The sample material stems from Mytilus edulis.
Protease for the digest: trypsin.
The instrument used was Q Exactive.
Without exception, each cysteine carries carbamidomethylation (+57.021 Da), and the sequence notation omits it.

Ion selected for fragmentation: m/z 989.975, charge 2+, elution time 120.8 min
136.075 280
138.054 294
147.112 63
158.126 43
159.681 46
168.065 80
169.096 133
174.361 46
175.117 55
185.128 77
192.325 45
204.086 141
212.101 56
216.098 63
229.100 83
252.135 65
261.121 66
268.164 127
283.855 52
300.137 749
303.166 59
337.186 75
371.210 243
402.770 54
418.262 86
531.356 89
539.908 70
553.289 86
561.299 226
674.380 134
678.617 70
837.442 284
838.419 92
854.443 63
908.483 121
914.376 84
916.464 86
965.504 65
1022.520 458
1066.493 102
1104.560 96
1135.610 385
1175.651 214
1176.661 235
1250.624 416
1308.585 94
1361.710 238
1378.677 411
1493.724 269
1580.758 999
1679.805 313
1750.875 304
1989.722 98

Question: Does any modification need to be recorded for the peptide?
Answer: No, nothing to report.

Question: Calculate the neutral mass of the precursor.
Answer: Evaluating 2 × (m/z − 1.00728) gives 1977.935 Da.

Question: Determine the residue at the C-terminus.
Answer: Arginine (R)

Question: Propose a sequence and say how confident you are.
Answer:
1. MPAVSDQDLNAYLAEVSR (prob. 0.99)

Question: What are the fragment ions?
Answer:
  1580.76 y14
  300.14 b3
  1022.52 y9
  1250.62 y11
  1378.68 y12
  1135.61 y10
  1679.81 y15
  1750.88 y16
  837.44 y7
  136.08 imm. Y
  1493.72 y13
  561.30 y5
  674.38 y6
  169.10 internal PA
  268.16 internal PAV
  908.48 y8
  229.10 b2
  185.13 internal LA
  175.12 y1

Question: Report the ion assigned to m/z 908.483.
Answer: At m/z 908.483: y8, corresponding to the last 8 residues (AYLAEVSR), charge 1+.

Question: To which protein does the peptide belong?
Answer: PLXNA (MEDL_46096, A0A8S3TIR9), residues 1688 to 1705 (other genes whose proteins hold it: 2).

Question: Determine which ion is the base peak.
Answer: Identity of m/z 1580.758: y14 - the last 14 residues (SDQDLNAYLAEVSR), charge 1+.

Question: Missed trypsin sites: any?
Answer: No.